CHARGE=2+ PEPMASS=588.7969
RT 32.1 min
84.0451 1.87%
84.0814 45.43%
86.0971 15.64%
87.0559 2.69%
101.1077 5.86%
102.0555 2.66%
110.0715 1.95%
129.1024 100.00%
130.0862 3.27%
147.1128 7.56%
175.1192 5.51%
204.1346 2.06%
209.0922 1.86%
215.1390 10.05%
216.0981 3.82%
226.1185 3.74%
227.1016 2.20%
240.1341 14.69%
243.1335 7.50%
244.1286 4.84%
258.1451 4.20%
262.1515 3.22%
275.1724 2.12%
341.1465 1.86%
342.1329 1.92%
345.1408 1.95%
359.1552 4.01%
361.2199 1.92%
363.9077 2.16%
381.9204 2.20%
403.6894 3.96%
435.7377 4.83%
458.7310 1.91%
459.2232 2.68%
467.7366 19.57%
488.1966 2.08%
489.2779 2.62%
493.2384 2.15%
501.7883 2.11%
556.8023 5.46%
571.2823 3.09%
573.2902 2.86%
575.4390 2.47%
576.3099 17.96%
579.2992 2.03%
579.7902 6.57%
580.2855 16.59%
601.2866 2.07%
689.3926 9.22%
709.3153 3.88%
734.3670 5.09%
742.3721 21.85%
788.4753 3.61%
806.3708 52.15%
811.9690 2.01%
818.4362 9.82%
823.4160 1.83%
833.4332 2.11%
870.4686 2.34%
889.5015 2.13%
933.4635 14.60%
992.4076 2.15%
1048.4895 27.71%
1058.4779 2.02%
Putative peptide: KDDEISQVSR (near certain, 99%)
Modifications: none
Calculated mass: 1175.5782 Da
Precursor error: +0.9 ppm
Intensity explained: 40%
Bond coverage: 9 of 9
Observed mass: 1175.579 Da
Order not fixed by the main ion series: none
Fragment ions: {"84.0814": "immonium K-17", "1048.4895": "y9", "576.3099": "y5", "580.2855": "precursor-17(2+)", "86.0971": "immonium L/I", "933.4635": "y8", "818.4362": "y7", "689.3926": "y6", "579.7902": "precursor-18(2+)", "101.1077": "a1", "175.1192": "y1", "244.1286": "b2", "359.1552": "b3", "226.1185": "b2-18", "262.1515": "y2", "573.2902": "a5", "102.0555": "immonium E", "489.2779": "y4", "227.1016": "b2-17", "488.1966": "b4", "601.2866": "b5", "342.1329": "b3-17", "361.2199": "y3", "84.0451": "immonium E-18", "341.1465": "b3-18"}

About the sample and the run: Organism: Arabidopsis thaliana. Sample details: material: seedling nuclei; time: 10 days old; genotype: DEK3-GFP wild type; treatment: GFP immunoprecipitation; extract: anti-GFP pull-down of cross-linked nuclear extract. Enzymatic digestion was performed using trypsin. Fragmentation: HCD; instrument: Q Exactive.